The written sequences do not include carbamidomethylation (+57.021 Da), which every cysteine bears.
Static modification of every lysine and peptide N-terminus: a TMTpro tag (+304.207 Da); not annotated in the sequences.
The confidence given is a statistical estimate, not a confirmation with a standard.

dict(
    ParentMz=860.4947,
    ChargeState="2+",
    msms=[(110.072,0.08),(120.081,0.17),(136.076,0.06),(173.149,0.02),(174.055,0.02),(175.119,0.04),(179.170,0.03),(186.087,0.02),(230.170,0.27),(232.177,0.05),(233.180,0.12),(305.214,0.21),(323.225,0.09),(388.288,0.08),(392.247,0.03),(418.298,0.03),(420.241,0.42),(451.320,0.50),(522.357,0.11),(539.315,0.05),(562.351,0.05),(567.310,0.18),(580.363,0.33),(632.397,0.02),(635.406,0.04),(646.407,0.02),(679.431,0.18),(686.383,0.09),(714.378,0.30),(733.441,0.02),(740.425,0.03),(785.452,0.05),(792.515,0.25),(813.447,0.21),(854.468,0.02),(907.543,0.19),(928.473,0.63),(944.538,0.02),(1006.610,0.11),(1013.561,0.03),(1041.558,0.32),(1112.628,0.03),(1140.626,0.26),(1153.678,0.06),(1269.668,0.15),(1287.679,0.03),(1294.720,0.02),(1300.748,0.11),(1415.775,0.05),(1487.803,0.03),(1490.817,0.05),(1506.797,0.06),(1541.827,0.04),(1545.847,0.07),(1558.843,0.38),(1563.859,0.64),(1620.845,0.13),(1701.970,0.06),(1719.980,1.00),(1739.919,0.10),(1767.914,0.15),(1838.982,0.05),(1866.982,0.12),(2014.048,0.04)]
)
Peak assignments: 451.320 is y1+ +K, 580.363 is y2+ +E, 679.431 is y3+ +V, 792.515 is y4+ +L, 907.543 is y5+ +D, 1006.610 is y6+ +V, 1153.678 is y7+ +F, 1300.748 is y8+ +F, 420.241 is b1+ +D, 567.310 is b2+ +F, 714.378 is b3+ +F, 813.447 is b4+ +V, 928.473 is b5+ +D, 1041.558 is b6+ +L, 1140.626 is b7+ +V, 1269.668 is b8+ +E, 562.351 is y2-H2O+, 392.247 is a1+, 539.315 is a2+, 686.383 is a3+, 785.452 is a4+, 1013.561 is a6+, 1112.628 is a7+, 1719.980 is p+, 120.081 is immonium F, 305.214 is tag ion
Candidates, best first: {"DFFVDLVEK": "high, 99%"}
Molecular formula: C69[13C]14H128N12[15N]4O22; Calculated monoisotopic mass: 1718.9740 Da; Intensity explained: 65%; Bond coverage: 8 of 8; Source protein: Acidic fibroblast growth factor intracellular-binding protein (FIBP, A0A9F2QZW3); Protein positions: 294-302; Taxon: Python bivittatus; Neutral mass: 1718.975 Da; Order not shown by the fragments: none

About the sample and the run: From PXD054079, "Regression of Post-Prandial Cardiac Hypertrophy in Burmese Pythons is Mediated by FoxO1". Material from Python bivittatus was analysed. Sample details: material: heart ventricle tissue; mixed: pooled feeding timepoints (TMT multiplex). Enzyme: trypsin. Analysis was carried out on Q Exactive HF-X. The peak lists were processed by MaxQuant, which moves fragments of known charge to their 1+ m/z.